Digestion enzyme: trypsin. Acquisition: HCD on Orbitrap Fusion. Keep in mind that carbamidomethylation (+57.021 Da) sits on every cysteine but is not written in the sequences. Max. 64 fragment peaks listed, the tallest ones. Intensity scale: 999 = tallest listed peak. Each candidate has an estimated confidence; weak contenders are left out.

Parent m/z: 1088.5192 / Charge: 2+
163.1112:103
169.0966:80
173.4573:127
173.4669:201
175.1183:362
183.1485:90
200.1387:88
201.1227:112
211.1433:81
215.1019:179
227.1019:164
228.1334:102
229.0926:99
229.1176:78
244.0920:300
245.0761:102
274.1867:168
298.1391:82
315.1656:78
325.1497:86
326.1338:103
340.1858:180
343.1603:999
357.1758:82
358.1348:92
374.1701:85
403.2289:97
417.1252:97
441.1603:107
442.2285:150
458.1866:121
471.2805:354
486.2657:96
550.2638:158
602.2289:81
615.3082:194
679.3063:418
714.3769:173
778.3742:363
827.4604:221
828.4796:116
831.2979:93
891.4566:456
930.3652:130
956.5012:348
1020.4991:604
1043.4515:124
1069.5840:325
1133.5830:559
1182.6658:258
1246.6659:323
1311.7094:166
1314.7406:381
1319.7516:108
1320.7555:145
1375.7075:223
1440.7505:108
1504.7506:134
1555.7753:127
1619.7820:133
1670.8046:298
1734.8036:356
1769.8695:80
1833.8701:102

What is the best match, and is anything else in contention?
VDQVDDEELLELVEM[+15.9949]EVR (very strong, 99%)

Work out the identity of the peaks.
175.1183 y1+; 200.1387 int QV-CO; 201.1227 int VE-CO; 215.1019 b2+; 228.1334 int QV; 229.1176 int VE; 244.0920 int DQ; 245.0761 int DE; 274.1867 y2+; 315.1656 a3+; 325.1497 b3-H2O+; 326.1338 b3-NH3+; 343.1603 b3+; 403.2289 y3+; 442.2285 b4+; 458.1866 int DQVD; 486.2657 y4-CH4SO+; 550.2638 y4+; 615.3082 y5-CH4SO+; 679.3063 y5+; 714.3769 y6-CH4SO+; 778.3742 y6+; 827.4604 y7-CH4SO+; 891.4566 y7+; 930.3652 b8+; 956.5012 y8-CH4SO+; 1020.4991 y8+; 1043.4515 b9+; 1069.5840 y9-CH4SO+; 1133.5830 y9+; 1182.6658 y10-CH4SO+; 1246.6659 y10+; 1311.7094 y11-CH4SO+; 1375.7075 y11+; 1440.7505 y12-CH4SO+; 1504.7506 y12+; 1555.7753 y13-CH4SO+; 1619.7820 y13+; 1670.8046 y14-CH4SO+; 1734.8036 y14+; 1769.8695 y15-CH4SO+; 1833.8701 y15+